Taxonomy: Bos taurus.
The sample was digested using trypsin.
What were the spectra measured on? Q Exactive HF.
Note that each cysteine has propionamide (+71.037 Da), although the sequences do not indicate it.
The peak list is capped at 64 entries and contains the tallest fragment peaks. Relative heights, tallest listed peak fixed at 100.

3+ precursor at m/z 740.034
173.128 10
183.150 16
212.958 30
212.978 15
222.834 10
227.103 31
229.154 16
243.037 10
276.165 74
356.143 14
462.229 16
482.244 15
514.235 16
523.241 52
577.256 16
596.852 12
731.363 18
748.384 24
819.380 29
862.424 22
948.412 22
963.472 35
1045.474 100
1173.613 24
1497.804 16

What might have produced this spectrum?
KLDDYLNTPLPEEIDADTR (confidence 0.99)

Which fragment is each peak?
m/z 1045.474: y9
m/z 276.165: y2
m/z 523.241: y9^2+
m/z 963.472: b8
m/z 227.103: internal-PE
m/z 819.380: y7
m/z 748.384: b6
m/z 1173.613: b10
m/z 862.424: b7
m/z 731.363: b6-NH3
m/z 462.229: y4
m/z 514.235: y9-H2O^2+
m/z 577.256: y5
m/z 482.244: b8^2+
m/z 356.143: internal-PEE

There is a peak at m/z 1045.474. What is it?
m/z: 1045.474 | Ion: y9 | Description: the last 9 residues (PEEIDADTR), charge 1+

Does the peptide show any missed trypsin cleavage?
Missed sites: 1, after K1.

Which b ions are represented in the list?
b6, b7, b8 and b10.

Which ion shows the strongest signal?
That's y9 at m/z 1045.474, in other words the last 9 residues (PEEIDADTR), charge 1+.